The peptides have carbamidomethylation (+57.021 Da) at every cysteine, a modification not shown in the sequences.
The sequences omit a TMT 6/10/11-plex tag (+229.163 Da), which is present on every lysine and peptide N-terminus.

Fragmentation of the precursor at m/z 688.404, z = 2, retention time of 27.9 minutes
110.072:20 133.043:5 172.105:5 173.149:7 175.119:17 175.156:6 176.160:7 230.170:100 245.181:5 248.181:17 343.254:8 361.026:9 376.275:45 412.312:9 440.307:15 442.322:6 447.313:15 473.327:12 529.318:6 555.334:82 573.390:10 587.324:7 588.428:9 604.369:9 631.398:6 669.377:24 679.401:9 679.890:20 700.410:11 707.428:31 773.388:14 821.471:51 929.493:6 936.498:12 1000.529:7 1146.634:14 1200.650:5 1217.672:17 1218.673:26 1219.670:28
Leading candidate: PIDNPYAK
Probability: 0.98
Modified residues: only the fixed ones | Matched intensity: 60% | Bonds covered: 5 of 7 | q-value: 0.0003 | Organism: Oceanidesulfovibrio marinus | Precursor neutral mass: 1374.793 Da
Peaks accounted for: 230.170 = whole tag | 555.334 = b3 | 821.471 = y5 | 376.275 = y1 | 707.428 = y4 | 669.377 = b4 | 679.890 = parent-NH3(2+) | 447.313 = y2 | 440.307 = b2 | 936.498 = y6 | 412.312 = a2 | 679.401 = parent-H2O(2+) | 1000.529 = b7 | 929.493 = b6

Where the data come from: Sample source (organism): Oceanidesulfovibrio marinus. Recorded for this sample: run type: fraction series; strain: CS1; material: cells. The sample was digested using trypsin. The fragmentation method was HCD, and the measurements were made on Q Exactive Plus.